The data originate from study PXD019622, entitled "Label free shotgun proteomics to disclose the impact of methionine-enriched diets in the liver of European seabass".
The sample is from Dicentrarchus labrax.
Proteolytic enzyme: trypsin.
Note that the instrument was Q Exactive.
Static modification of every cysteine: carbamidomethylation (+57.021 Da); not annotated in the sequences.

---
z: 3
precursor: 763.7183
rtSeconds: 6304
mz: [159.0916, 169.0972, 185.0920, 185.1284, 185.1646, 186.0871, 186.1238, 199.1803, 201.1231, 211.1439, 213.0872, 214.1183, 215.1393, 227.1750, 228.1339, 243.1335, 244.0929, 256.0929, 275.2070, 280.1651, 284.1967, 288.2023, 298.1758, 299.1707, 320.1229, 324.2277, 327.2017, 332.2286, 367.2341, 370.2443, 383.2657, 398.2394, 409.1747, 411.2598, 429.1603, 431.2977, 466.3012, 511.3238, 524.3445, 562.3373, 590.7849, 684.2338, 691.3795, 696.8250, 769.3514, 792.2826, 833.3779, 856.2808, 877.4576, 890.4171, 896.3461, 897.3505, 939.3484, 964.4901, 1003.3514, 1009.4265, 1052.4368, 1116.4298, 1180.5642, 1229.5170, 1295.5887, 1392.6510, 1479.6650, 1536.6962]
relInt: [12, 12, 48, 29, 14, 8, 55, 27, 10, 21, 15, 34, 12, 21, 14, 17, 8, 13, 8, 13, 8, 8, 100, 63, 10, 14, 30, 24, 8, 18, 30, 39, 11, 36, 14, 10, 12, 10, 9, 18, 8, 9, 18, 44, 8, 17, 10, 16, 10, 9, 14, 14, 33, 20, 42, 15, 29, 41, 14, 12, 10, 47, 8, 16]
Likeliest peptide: AINVLLEGSPDTDSWEMVGKK
Certainty: very high
Calculated monoisotopic mass: 2288.1358 Da; Explained intensity: 36%; Protein match: Ubiquitin associated protein 2-like (ubap2l, A0A8C4F906)
Peak labels: 275.21 y2; 332.23 y3; 431.30 y4; 562.34 y5; 691.38 y6; 877.46 y7; 964.49 y8; 1180.56 y10; 590.78 y10^2+; 1295.59 y11; 1392.65 y12; 696.83 y12^2+; 1479.67 y13; 1536.70 y14; 833.38 y15^2+; 185.13 b2; 299.17 b3; 398.24 b4; 511.32 b5; 370.24 a4; 327.20 internal INV; 429.16 internal PDTD; 159.09 Imm-W